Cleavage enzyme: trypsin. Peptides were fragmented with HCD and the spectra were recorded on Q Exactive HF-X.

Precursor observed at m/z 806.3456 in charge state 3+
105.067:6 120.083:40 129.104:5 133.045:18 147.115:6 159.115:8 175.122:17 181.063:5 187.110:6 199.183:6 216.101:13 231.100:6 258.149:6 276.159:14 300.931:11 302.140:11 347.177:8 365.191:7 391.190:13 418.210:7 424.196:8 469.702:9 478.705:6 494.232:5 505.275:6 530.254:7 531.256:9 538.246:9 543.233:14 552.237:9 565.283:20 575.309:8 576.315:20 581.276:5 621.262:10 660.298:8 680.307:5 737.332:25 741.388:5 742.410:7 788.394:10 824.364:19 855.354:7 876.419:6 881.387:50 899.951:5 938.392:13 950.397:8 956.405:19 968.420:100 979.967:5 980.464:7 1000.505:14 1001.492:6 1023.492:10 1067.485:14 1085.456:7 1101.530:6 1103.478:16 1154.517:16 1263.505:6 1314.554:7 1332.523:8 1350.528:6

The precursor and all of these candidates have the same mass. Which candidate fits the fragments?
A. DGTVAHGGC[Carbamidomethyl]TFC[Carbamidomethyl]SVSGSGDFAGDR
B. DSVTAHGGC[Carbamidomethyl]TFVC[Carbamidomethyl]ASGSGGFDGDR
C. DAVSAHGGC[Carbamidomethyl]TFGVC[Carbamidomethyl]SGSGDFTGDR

A. Number of matched b and y ions: 19 for A, 2 for B and 8 for C.

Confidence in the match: 99%
Labelled peaks: [(120.083, "imm. F"), (133.045, "imm. C(cam)"), (159.115, "SV-CO internal"), (175.122, "y1"), (187.110, "SV internal"), (258.149, "GTV internal"), (418.210, "y4"), (469.702, "b10-H2O++"), (478.705, "b10++"), (543.233, "b11-H2O++"), (552.237, "b11++"), (565.283, "y5"), (581.276, "b6"), (680.307, "y6"), (737.332, "y7"), (824.364, "y8"), (855.354, "b9"), (881.387, "y9"), (938.392, "b10-H2O"), (956.405, "b10"), (968.420, "y10"), (1067.485, "y11"), (1085.456, "b11-H2O"), (1103.478, "b11"), (1154.517, "y12"), (1263.505, "b12"), (1314.554, "y13"), (1332.523, "b13-H2O"), (1350.528, "b13")]